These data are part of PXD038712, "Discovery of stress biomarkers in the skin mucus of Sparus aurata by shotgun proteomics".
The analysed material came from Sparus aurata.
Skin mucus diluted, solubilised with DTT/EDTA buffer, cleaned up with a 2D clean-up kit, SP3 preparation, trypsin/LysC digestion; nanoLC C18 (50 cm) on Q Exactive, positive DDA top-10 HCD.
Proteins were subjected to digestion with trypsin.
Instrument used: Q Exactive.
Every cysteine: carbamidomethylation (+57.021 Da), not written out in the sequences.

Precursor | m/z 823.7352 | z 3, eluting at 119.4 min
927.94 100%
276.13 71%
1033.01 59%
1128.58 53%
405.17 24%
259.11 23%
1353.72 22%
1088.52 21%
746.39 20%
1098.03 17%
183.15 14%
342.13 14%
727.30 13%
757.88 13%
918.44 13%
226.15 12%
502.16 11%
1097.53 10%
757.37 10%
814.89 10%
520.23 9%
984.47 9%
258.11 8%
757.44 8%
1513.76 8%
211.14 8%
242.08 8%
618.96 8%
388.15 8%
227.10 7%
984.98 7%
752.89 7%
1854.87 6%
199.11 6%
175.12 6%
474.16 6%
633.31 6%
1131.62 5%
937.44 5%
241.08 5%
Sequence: FQEPLPEDCPKPLGDLINACR, probability 0.99
PTMs: only the fixed ones | Chemical formula: C107H169N29O34S2 | Precursor mass error: +0.4 ppm | Share of listed intensity explained: 86% | Bonds covered: 12 of 20 | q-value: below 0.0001 | Order not fixed by the main ion series: F1-Q2, P4-L5, P6-E7, P10-K11, P12-L13, G14-D15, N18-C20
What each peak is: 175.12 (y1), 183.15 (int(PL-CO)), 199.11 (int(EP-CO)), 211.14 (int(PL)), 226.15 (int(PK)), 227.10 (int(EP)), 258.11 (int(QE)), 259.11 (b2-NH3), 276.13 (b2), 342.13 (int(PED)), 388.15 (b3-NH3), 405.17 (b3), 502.16 (int(PEDC)), 520.23 (y4), 633.31 (y5), 727.30 (int(PEDCPK)), 746.39 (y6), 814.89 (y14 2+), 918.44 (y8), 927.94 (y16 2+), 1033.01 (y18 2+), 1088.52 (y19-H2O 2+), 1097.53 (y19 2+), 1098.03 (y19 2+ M+1), 1128.58 (y10), 1353.72 (y12), 1513.76 (y13), 1854.87 (y16)